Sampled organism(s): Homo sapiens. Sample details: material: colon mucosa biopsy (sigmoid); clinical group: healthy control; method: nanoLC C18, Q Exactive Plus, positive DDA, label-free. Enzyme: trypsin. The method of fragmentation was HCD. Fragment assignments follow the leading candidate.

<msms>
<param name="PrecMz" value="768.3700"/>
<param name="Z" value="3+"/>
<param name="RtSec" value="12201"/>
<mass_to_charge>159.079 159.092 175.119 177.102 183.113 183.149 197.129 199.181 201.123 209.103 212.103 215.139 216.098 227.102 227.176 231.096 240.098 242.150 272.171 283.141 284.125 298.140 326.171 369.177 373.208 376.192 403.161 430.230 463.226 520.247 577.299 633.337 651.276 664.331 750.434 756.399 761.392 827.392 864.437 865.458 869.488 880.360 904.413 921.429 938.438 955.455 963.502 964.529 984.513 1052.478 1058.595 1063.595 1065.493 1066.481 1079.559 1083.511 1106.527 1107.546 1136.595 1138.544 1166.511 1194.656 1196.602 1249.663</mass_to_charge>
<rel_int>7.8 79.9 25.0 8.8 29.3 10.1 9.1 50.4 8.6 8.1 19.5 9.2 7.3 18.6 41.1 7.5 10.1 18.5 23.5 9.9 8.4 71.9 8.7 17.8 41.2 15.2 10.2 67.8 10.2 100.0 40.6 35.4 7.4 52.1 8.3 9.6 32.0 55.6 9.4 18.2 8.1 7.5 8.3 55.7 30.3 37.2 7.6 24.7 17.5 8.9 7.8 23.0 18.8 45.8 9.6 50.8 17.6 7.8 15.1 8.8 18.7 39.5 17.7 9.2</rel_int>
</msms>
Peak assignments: y3 +PEK at 373.208, y4 +G at 430.230, y5 +F at 577.299, y6 +S at 664.331, y7 +Y at 827.392, y8 +Q at 955.455, y9 +Q at 1083.511, y10 +I at 1196.602, b2 +LL at 227.176, y9-H2O at 1065.493, y9-NH3 at 1066.481, a2 at 199.181, int. SQ at 216.098, int. PE at 227.102, int. IQ at 242.150, int. GPE at 284.125, imm W at 159.092
Peptide call: LLFSQGC(cam)NWIQQYSFGPEK picked at isotope +1 0.85
Modifications: carbamidomethylation on C7
Matched intensity: 43%
Source protein: Inactive ubiquitin thioesterase OTULINL (OTULINL, Q9NUU6)
Location: 171-189
Observed mass: 2302.088 Da (M+1 peak)
Order not shown by the fragments: F3-W9, P17-K19